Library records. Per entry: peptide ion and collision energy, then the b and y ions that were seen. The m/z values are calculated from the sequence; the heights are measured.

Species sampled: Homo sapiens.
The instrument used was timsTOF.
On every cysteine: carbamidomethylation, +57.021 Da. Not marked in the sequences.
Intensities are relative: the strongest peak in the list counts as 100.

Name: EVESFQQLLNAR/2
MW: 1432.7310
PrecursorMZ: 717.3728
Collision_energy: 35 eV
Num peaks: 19
229.1183 27 b2
246.1561 69 y2
358.1609 45 b3
360.1990 97 y3
445.1929 49 b4
473.2831 60 y4
586.3671 76 y5
592.2613 43 b5
714.4257 97 y6
720.3199 100 b6
842.4843 73 y7
848.3785 47 b7
961.4625 67 b8
989.5527 78 y8
1076.5847 64 y9
1188.5895 53 b10
1205.6273 97 y10
1259.6266 34 b11
1304.6957 37 y11

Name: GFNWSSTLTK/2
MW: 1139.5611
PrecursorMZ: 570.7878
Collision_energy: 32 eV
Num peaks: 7
248.1605 53 y2
319.1401 50 b3
505.2194 42 b4
549.3243 62 y5
636.3563 100 y6
822.4356 47 y7
936.4785 17 y8

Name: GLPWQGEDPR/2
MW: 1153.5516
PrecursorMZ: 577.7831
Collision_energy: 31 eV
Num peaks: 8
268.1656 22 b3
272.1717 49 y2
454.2449 55 b4
573.2627 51 y5
701.3213 100 y6
883.3945 18 b8
887.4006 59 y7
984.4534 39 y8